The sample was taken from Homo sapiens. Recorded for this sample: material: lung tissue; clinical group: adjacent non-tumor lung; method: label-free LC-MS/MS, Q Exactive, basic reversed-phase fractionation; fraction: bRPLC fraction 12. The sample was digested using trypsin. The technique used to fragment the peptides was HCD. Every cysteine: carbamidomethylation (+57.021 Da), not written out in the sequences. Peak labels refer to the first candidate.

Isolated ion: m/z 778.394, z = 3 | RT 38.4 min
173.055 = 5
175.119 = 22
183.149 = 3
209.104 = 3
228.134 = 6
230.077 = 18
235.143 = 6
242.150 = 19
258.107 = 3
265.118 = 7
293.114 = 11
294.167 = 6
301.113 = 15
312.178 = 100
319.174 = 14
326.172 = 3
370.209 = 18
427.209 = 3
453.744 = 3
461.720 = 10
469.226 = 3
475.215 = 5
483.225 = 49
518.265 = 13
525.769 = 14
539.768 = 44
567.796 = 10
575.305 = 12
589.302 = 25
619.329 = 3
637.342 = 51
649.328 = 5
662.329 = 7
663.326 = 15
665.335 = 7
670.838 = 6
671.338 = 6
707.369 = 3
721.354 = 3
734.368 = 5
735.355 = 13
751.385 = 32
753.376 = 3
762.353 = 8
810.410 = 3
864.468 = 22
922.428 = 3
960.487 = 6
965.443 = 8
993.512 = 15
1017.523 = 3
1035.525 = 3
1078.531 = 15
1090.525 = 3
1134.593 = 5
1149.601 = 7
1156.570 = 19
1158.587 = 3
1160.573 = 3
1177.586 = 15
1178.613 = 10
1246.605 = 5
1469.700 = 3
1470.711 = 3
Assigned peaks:
* 175.119 = y1 +R
* 312.178 = y2 +H
* 427.209 = y3 +D
* 637.342 = y5 +PL
* 319.174 = y5++
* 751.385 = y6 +N
* 864.468 = y7 +L
* 993.512 = y8 +E
* 1156.570 = y9 +Y
* 960.487 = y15++
* 173.055 = b1 +[+43.0058]-E
* 230.077 = b2 +G
* 301.113 = b3 +A
* 965.443 = b8
* 483.225 = b8++
* 1078.531 = b9 +L
* 539.768 = b9++
* 1177.586 = b10 +V
* 589.302 = b10++
* 670.838 = b11++ +Y
* 1469.700 = b12 +E
* 735.355 = b12++
* 294.167 = y2-H2O
* 619.329 = y5-H2O
* 1160.573 = b10-NH3
* 1149.601 = a10
* 228.134 = int LN
* 242.150 = int GAI
* 265.118 = int YE-CO
* 293.114 = int YE
* 326.172 = int PLD
* 671.338 = b11++ 13C
* 1470.711 = b12 13C
Top candidate: [+43.0058]-EGAIHREELVYELNPLDHR
Estimated confidence: secure, 99%
Theoretical neutral mass: 2332.1560 Da
Measured neutral mass: 2332.160 Da
Order taken from the database: H5-E8, P15-L16